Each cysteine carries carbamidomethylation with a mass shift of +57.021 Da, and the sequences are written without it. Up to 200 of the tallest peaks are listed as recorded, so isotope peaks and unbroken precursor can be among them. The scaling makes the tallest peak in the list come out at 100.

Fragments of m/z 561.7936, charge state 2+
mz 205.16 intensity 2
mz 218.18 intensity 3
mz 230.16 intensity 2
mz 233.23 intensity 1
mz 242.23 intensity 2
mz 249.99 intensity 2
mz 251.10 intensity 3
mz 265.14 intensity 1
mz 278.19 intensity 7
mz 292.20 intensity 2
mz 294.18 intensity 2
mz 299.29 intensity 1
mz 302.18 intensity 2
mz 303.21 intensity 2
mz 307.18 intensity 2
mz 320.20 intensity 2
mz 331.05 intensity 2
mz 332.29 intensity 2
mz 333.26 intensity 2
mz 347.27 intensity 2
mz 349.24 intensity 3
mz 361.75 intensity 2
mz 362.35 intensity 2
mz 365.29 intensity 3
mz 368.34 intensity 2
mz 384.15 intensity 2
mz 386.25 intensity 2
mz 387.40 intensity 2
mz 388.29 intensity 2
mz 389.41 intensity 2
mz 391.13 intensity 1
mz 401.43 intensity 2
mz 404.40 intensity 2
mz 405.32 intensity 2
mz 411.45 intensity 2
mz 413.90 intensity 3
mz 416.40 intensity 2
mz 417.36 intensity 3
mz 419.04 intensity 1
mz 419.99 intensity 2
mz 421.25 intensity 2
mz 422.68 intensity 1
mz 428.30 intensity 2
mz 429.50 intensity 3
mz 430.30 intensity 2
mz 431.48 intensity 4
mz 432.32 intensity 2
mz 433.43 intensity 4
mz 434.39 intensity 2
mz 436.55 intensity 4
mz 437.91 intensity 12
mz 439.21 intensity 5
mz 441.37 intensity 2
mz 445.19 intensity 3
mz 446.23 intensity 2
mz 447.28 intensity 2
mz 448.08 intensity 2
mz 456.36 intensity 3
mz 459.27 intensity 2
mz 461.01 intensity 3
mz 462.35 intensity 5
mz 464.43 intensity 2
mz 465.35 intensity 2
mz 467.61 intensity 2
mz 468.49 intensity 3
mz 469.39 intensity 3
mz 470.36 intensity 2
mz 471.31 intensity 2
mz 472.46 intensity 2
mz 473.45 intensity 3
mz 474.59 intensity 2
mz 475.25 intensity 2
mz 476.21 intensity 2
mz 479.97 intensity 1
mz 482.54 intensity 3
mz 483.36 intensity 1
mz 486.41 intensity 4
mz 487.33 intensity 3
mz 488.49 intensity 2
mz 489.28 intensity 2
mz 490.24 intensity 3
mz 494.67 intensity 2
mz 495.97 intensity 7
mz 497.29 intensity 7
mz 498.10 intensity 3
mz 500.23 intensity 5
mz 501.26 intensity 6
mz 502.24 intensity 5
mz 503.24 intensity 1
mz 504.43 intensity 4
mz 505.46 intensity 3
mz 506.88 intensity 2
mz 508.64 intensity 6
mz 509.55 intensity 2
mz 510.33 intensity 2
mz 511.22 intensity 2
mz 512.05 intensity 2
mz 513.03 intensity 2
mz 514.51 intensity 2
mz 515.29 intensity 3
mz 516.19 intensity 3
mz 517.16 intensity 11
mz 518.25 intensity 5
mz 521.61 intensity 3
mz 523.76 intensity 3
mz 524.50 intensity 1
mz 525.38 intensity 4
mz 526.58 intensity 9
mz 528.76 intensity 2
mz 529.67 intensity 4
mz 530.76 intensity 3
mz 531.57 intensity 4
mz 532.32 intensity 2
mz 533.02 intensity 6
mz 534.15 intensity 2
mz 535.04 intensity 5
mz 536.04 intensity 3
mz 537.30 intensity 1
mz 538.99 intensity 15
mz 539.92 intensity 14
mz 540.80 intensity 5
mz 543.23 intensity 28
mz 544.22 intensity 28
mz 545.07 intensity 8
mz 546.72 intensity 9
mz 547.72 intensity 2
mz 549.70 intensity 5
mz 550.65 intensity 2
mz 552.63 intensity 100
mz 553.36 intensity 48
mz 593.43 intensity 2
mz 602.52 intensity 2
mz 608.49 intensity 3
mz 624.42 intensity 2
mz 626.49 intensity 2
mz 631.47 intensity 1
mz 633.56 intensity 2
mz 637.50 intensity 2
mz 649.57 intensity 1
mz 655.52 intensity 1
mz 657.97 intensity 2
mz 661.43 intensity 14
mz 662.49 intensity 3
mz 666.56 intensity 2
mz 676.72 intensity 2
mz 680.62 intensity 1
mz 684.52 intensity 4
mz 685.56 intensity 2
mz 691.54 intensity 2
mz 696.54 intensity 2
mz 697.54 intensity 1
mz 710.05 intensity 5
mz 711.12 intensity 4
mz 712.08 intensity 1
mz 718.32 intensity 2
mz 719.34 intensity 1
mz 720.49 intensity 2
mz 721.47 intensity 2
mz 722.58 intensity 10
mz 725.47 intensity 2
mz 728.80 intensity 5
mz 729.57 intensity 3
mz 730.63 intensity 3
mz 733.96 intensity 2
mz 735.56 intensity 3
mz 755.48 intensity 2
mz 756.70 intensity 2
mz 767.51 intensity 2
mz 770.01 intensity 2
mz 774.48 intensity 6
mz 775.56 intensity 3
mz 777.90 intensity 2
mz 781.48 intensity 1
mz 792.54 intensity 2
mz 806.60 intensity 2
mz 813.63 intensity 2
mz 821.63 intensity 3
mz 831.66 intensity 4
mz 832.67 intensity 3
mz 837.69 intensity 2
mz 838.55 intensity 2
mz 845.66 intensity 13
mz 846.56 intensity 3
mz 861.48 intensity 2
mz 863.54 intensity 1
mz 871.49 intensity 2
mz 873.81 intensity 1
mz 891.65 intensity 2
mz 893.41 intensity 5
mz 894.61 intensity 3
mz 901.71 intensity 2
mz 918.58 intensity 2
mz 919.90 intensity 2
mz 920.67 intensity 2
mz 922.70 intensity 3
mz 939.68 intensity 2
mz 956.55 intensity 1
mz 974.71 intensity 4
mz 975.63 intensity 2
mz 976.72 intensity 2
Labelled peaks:
m/z 661.43: y(6)
m/z 774.48: y(7) +I
m/z 845.66: y(8) +A
m/z 278.19: b(2) +YN
m/z 349.24: b(3) +A
m/z 462.35: b(4) +I
m/z 552.63: p-H2O²⁺
m/z 662.49: y(6) 13C
m/z 775.56: y(7) 13C
m/z 846.56: y(8) 13C
Peptide call: YNAIDLATNK (prob. 0.95)
Modified residues: none
Theoretical neutral mass: 1121.5717 Da
Cleavages seen: 3 of 9
Source protein: Ribosome hibernation promotion factor (yvyD, P28368)
Measured neutral mass: 1121.573 Da
Termini: one end was not made by the enzyme

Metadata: Sample species: Bacillus subtilis subsp. subtilis str. 168. Experimental condition: strain: 168 trp+; material: cells (intracellular proteins); extract: Lys-C digest; method: LTQ Orbitrap Elite, CID. Method used for fragmentation: CID. Fragments were measured at unit resolution, so match them within 0.5 m/z.